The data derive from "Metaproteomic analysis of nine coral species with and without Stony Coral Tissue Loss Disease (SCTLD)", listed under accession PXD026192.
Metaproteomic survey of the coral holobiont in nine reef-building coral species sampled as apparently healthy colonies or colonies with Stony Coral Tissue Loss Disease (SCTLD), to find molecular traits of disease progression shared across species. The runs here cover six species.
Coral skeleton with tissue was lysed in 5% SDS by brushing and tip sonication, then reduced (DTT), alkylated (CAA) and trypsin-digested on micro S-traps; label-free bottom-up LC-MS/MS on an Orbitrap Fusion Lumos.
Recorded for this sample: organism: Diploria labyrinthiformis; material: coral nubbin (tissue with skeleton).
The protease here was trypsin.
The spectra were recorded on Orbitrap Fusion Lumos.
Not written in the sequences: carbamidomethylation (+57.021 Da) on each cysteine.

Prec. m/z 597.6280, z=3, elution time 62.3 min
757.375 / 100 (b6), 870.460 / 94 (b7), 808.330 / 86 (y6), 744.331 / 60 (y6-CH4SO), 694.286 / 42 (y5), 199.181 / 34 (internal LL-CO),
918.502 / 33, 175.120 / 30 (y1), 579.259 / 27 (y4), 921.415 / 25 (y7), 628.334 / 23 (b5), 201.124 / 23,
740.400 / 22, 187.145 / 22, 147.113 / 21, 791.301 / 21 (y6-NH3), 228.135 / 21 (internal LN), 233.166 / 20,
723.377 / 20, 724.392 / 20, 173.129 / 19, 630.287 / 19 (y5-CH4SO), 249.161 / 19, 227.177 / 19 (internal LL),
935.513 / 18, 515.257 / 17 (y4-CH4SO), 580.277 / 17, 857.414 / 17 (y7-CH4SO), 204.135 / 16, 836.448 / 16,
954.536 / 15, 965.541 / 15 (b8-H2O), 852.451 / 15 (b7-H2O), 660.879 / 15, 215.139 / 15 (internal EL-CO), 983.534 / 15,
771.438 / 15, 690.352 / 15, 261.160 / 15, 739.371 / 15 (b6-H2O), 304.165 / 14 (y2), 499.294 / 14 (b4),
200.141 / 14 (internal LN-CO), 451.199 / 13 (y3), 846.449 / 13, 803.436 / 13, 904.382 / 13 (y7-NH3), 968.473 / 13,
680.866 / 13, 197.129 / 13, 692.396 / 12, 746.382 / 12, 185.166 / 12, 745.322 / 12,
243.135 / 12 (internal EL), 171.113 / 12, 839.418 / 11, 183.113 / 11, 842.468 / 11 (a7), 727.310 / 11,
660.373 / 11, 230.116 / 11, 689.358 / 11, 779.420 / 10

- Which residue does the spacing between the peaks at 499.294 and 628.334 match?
  Measured gap 129.040 versus residue mass 129.043: a match to glutamate (E).

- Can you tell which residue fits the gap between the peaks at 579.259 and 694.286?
  The gap amounts to 115.027; the matching residue is aspartate (D) at residue mass 115.027.

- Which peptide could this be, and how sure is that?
  KQELEELLNDQM(ox)ER [very strong]

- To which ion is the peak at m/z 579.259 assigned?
  That peak, m/z 579.259, is y4: the last 4 residues (QMER), charge 1+.

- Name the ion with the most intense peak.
  The peak at m/z 757.375 is b6: the first 6 residues (KQELEE), charge 1+.